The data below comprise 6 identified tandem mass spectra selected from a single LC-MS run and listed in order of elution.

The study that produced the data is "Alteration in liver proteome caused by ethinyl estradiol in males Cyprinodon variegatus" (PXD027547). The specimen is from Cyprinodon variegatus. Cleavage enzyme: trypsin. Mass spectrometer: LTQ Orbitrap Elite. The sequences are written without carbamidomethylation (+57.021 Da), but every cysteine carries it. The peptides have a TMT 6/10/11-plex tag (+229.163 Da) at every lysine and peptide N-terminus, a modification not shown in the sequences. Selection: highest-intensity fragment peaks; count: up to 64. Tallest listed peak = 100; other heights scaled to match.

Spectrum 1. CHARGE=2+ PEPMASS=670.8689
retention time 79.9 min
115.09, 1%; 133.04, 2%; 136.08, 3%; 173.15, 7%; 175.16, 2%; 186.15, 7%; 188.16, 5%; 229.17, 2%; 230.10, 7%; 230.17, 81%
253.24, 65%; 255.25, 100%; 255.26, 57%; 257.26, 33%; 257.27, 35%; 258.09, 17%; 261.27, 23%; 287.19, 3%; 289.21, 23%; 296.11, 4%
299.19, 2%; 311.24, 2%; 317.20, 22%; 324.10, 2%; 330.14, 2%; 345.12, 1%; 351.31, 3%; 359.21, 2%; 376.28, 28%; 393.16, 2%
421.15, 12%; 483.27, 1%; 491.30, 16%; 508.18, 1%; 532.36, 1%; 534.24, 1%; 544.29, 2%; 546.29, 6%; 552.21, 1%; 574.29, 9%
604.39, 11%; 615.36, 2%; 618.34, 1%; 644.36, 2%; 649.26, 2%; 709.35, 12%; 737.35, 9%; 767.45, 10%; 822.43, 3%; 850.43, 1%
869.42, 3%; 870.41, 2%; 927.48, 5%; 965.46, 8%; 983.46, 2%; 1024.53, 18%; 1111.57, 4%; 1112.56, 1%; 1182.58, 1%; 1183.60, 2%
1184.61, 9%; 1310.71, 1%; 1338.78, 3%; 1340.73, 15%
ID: SPCYIDK
Est. probability: 99%
Lower-ranked matches: none
Modified residues: only the fixed ones
Calculated mass: 1339.7212 Da
Share of listed intensity explained: 41%
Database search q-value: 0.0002
Residues whose order the peaks leave open: none
Assignments: 376.28 y1, 491.30 y2, 604.39 y3, 767.45 y4, 927.48 y5, 1024.53 y6, 317.20 b1, 574.29 b3, 737.35 b4, 850.43 b5, 965.46 b6, 289.21 a1, 546.29 a3, 709.35 a4, 822.43 a5, 1340.73 precursor, 421.15 internal PCY, 534.24 internal PCYI, 552.21 internal CYID, 649.26 internal PCYID, 133.04 immonium C(cam), 136.08 immonium Y, 230.17 intact tag

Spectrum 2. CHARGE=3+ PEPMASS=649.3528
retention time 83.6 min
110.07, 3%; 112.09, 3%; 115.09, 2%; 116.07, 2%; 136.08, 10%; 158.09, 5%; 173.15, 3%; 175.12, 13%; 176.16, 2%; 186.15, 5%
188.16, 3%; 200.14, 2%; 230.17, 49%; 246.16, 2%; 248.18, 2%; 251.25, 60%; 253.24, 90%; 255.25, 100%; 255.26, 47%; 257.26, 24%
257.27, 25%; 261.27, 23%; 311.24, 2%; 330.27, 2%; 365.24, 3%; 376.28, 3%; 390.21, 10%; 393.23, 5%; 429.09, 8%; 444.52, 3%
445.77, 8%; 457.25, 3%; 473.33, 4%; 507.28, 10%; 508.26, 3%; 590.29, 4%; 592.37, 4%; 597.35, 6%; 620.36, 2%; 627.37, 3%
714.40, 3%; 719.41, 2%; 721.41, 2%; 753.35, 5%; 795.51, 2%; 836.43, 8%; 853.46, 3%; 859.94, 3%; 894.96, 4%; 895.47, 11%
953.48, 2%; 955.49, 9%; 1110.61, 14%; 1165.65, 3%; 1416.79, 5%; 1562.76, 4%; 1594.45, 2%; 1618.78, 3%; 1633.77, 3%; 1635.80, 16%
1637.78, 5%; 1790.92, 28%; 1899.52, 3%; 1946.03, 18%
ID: YNLTDKYAEGSAR
Est. probability: 99%
Lower-ranked matches: none
Modified residues: only the fixed ones
Calculated mass: 1945.0311 Da
Share of listed intensity explained: 25%
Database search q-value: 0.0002
Species: Cyprinodon variegatus
Residues whose order the peaks leave open: G10-S11
Assignments: 175.12 y1, 246.16 y2, 390.21 y4, 590.29 y6, 753.35 y7, 1110.61 y8, 393.23 b1, 507.28 b2, 620.36 b3, 721.41 b4, 836.43 b5, 597.35 b6++, 714.40 b8++, 158.09 y1-NH3, 365.24 a1, 592.37 a3, 1946.03 precursor, 112.09 immonium R-NH3, 136.08 immonium Y, 230.17 intact tag

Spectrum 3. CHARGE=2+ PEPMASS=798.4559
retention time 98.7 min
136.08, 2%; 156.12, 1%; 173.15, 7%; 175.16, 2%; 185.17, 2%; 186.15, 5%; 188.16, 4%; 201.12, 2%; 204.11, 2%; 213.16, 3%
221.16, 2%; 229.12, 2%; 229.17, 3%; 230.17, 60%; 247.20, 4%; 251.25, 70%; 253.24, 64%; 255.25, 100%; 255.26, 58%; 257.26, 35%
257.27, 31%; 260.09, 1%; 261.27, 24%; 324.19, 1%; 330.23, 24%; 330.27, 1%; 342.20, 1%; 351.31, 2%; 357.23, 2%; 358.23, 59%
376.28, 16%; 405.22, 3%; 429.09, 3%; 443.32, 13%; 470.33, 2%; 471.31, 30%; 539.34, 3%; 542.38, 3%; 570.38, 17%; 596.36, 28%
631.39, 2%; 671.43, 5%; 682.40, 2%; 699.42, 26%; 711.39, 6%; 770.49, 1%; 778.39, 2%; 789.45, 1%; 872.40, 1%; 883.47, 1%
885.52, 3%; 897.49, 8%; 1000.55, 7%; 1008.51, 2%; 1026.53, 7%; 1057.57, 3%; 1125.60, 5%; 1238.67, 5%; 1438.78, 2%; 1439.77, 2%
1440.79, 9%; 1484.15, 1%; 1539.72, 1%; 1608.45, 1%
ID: QIVEVSDGYK
Est. probability: 99%
Lower-ranked matches: none
Modified residues: only the fixed ones
Calculated mass: 1594.8972 Da
Share of listed intensity explained: 42%
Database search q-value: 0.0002
Species: Cyprinodon variegatus
Residues whose order the peaks leave open: V5-S6
Assignments: 376.28 y1, 539.34 y2, 596.36 y3, 711.39 y4, 897.49 y6, 1026.53 y7, 1125.60 y8, 358.23 b1, 471.31 b2, 570.38 b3, 699.42 b4, 885.52 b6, 1000.55 b7, 1057.57 b8, 1008.51 y7-H2O, 682.40 b4-NH3, 330.23 a1, 443.32 a2, 542.38 a3, 671.43 a4, 789.45 precursor-H2O++, 260.09 internal SDG, 324.19 internal IVE-H2O, 342.20 internal IVE, 136.08 immonium Y, 230.17 intact tag

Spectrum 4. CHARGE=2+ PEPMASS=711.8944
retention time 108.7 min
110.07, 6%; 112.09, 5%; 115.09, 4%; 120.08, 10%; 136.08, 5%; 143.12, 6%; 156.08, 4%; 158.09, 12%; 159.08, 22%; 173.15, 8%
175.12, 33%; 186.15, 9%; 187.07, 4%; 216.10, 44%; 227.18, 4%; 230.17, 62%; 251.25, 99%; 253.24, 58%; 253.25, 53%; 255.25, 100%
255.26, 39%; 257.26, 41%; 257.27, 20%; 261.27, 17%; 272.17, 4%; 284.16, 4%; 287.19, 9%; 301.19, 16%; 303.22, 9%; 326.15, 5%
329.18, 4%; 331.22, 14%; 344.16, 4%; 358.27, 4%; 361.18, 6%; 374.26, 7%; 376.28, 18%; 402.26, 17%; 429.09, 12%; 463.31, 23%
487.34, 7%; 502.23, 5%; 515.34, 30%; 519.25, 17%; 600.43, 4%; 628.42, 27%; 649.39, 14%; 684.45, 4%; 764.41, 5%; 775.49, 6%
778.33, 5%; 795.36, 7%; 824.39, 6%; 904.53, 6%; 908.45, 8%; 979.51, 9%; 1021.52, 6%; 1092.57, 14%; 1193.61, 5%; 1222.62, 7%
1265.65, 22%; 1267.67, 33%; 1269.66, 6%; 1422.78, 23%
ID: TALIFEGTGER
Est. probability: 99%
Lower-ranked matches: none
Modified residues: only the fixed ones
Calculated mass: 1421.7717 Da
Share of listed intensity explained: 35%
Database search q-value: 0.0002
Residues whose order the peaks leave open: G7-T8, G9-E10
Assignments: 175.12 y1, 361.18 y3, 519.25 y5, 795.36 y7, 908.45 y8, 1092.57 y10, 331.22 b1, 402.26 b2, 515.34 b3, 628.42 b4, 775.49 b5, 904.53 b6, 158.09 y1-NH3, 344.16 y3-NH3, 502.23 y5-NH3, 778.33 y7-NH3, 303.22 a1, 374.26 a2, 487.34 a3, 600.43 a4, 1422.78 precursor, 216.10 internal GTG, 112.09 immonium R-NH3, 120.08 immonium F, 230.17 intact tag

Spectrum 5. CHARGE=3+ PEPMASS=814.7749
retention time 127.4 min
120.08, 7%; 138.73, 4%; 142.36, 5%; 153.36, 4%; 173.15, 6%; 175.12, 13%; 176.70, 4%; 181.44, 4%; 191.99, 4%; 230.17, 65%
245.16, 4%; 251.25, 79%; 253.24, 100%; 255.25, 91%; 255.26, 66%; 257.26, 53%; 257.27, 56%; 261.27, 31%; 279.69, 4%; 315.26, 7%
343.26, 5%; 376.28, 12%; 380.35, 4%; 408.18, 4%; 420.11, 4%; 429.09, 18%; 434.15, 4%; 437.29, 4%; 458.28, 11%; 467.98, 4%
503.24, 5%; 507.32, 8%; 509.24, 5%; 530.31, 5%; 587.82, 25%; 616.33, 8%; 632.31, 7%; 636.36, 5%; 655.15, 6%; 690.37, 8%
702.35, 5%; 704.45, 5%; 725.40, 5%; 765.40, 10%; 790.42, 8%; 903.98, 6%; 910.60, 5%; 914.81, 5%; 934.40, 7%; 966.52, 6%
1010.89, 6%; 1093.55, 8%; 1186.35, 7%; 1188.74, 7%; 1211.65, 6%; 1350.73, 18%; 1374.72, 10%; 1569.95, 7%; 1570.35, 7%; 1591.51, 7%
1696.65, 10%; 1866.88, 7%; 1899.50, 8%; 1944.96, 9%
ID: IDEDKDGFVTVEEMK
Est. probability: 90%
Lower-ranked matches: none
Modified residues: only the fixed ones
Calculated mass: 2441.2968 Da
Share of listed intensity explained: 20%
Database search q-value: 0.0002
Species: Cyprinodon variegatus
Residues whose order the peaks leave open: E3-D4, F8-V11
Assignments: 376.28 y1, 507.32 y2, 636.36 y3, 765.40 y4, 1211.65 y8, 343.26 b1, 458.28 b2, 702.35 b4, 530.31 b5++, 587.82 b6++, 616.33 b7++, 903.98 b12++, 315.26 a1, 120.08 immonium F, 230.17 intact tag

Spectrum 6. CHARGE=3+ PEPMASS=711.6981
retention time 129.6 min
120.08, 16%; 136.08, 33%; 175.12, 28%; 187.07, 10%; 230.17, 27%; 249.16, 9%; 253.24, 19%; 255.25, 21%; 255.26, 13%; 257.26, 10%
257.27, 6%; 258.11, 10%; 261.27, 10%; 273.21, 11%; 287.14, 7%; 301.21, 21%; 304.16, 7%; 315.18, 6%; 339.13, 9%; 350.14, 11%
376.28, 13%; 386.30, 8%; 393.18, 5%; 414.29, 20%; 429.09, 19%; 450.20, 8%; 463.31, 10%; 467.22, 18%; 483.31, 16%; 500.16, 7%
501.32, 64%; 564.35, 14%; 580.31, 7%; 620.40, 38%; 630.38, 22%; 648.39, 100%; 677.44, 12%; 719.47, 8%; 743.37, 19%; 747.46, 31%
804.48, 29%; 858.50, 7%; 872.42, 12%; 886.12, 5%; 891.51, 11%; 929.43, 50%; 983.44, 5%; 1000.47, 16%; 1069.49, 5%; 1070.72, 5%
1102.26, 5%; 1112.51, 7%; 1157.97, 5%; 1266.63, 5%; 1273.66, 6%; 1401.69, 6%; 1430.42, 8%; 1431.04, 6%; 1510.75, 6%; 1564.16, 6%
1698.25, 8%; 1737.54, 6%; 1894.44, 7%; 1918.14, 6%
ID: AISFVGSNQAGEYIYER
Est. probability: 99%
Lower-ranked matches: none
Modified residues: only the fixed ones
Calculated mass: 2132.0741 Da
Share of listed intensity explained: 69%
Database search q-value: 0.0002
Species: Cyprinodon variegatus
Residues whose order the peaks leave open: N8-Q9
Assignments: 175.12 y1, 304.16 y2, 467.22 y3, 580.31 y4, 743.37 y5, 872.42 y6, 929.43 y7, 1000.47 y8, 301.21 b1, 414.29 b2, 501.32 b3, 648.39 b4, 747.46 b5, 804.48 b6, 891.51 b7, 287.14 y2-NH3, 450.20 y3-NH3, 983.44 y8-NH3, 483.31 b3-H2O, 630.38 b4-H2O, 273.21 a1, 386.30 a2, 620.40 a4, 719.47 a5, 187.07 internal GE, 258.11 internal AGE, 350.14 internal GEY, 120.08 immonium F, 136.08 immonium Y, 230.17 intact tag